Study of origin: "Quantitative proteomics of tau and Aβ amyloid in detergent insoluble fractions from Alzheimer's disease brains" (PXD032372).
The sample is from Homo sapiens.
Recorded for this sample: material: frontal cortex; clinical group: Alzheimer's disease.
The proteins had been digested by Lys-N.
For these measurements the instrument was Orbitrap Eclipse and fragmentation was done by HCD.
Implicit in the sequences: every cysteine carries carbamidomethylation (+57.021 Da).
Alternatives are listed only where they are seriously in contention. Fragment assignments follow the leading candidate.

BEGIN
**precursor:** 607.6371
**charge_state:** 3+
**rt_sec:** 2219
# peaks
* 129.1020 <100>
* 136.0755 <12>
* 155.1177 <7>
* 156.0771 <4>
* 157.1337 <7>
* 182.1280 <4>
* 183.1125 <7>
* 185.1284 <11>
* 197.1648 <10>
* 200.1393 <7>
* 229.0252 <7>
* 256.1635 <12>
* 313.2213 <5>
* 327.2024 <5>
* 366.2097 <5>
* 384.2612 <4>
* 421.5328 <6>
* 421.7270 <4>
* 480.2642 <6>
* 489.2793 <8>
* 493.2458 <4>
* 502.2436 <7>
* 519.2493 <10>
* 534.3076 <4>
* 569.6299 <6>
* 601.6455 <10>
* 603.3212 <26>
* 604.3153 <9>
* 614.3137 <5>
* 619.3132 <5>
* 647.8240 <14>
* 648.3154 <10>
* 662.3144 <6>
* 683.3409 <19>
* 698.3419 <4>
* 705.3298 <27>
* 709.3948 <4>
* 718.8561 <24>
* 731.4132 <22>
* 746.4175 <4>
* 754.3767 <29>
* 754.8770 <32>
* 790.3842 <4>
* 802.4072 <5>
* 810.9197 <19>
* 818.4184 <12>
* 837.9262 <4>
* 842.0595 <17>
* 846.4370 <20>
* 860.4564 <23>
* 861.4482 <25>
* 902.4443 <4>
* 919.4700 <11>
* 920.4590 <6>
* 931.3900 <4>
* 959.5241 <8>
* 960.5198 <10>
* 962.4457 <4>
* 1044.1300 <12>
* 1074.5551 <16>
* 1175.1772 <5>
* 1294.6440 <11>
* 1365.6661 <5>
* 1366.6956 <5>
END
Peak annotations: 519.2493 y4, 705.3298 y5 +W, 818.4184 y6 +I, 919.4700 y7 +T, 614.3137 b5, 902.4443 b7 +CK, 502.2436 b8++ +T, 493.2458 b8-H2O++
Ranking: {"KLQEDCKTIWQESR": 0.90}
PTMs: only the fixed ones; Molecular formula: C77H125N23O26S; Intensity explained: 11%; Backbone bonds with an ion: 5 of 13; From protein: 1-phosphatidylinositol 4,5-bisphosphate phosphodiesterase delta-1 (PLCD1, P51178); Organism: Homo sapiens; Observed mass: 1819.889 Da
Probable co-eluting peptide: KALAAAGYDVEKNNSRI/3 at m/z 607.33, with 200.1393 b2, 313.2213 b3, 384.2612 b4, 489.2793 y4, 603.3212 y5, 731.4132 y6, 746.4175 b8, 860.4564 y7, 861.4482 b9, 959.5241 y8, 960.5198 b10, 1074.5551 y9, 1294.6440 y11, 1365.6661 y12